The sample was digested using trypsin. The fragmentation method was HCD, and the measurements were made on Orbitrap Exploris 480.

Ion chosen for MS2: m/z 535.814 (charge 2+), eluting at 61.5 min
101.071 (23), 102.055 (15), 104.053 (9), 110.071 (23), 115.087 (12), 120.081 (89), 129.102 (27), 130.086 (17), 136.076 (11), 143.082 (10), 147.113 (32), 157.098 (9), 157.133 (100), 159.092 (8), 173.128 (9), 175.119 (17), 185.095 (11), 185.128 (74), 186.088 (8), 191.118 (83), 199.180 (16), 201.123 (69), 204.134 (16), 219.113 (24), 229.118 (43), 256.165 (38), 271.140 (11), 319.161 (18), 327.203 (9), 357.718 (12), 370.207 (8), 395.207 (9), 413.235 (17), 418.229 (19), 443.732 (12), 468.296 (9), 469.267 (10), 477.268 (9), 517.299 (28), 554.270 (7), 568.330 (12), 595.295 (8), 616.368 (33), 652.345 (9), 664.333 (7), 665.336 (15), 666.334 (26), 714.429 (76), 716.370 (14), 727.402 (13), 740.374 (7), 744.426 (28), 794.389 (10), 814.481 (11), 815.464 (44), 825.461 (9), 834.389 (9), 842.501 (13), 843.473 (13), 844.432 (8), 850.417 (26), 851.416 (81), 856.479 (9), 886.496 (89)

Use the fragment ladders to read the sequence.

The precursor appears at m/z 535.814 with charge 2+; its neutral mass is 1069.613 Da.

From a start of water plus a proton (19.018), the y ions read from the C-terminal end:
y1 147.113: +128.095 = K
y2 204.134: +57.021 = G
y3 319.161: +115.027 = D
y4 418.229: +99.068 = V
y5 517.299: +99.070 = V
y6 616.368: +99.069 = V
y7 744.426: +128.058 = Q
y8 815.464: +71.038 = A
y9 886.496: +71.032 = A
Step from the final y ion to the whole peptide (MH+): 184.12 = a gap that could be A + L/I

Reading from the N-terminal end, the b series starts at a proton (1.007):
b2 185.128: +184.121 = a gap that could be A + L/I
b3 256.165: +71.037 = A
b4 327.203: +71.038 = A

So far the sequence reads (184.121 Da)AAQVVVDGK, with masses in place of the unread parts.

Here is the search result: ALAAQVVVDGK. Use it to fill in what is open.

Gap 184.121 -> AL (184.121)
Peptide mass: 1069.613 Da (calculated).

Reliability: near certain
Annotation: 101.07 = immonium Q, 129.10 = y1-H2O, 130.09 = y1-NH3, 147.11 = y1, 157.13 = a2, 185.13 = b2, 204.13 = y2, 256.17 = b3, 271.14 = internal AAQ, 319.16 = y3, 327.20 = b4, 370.21 = internal AAQV, 418.23 = y4, 517.30 = y5, 616.37 = y6, 727.40 = y7-NH3, 744.43 = y7, 815.46 = y8, 886.50 = y9